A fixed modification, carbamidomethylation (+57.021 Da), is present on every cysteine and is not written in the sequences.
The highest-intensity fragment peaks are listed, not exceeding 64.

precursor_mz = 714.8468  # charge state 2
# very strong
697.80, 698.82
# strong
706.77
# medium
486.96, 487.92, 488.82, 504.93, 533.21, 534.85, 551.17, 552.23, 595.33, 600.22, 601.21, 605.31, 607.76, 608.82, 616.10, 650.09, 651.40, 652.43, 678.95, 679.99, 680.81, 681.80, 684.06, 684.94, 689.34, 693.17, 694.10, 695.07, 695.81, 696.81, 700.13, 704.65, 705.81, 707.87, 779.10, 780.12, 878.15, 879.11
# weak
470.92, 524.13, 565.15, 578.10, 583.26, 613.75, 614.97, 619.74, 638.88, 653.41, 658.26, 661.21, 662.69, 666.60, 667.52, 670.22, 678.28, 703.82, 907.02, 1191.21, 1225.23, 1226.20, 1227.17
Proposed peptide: [Gln->pyro-Glu]-QKPTIVEDESDGK (95%)
Modifications: cyclisation to pyroglutamate on the N-terminus
Elemental formula: C60H97N15O25
Calculated mass: 1427.6780 Da
Share of listed intensity explained: 13%
Bonds covered: 3 of 12
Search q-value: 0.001
Residues whose order the peaks leave open: Q1-K2, P3-I5, E7-K13
Explained peaks: 779.10 y7, 878.15 y8, 595.33 y11^2, 551.17 b5, 533.21 b5-H2O, 705.81 precursor-H2O^2, 780.12 y7+i, 879.11 y8+i

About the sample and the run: The digesting enzyme was trypsin. These are CID spectra. Low-resolution MS/MS; allow 0.5 m/z on fragment masses.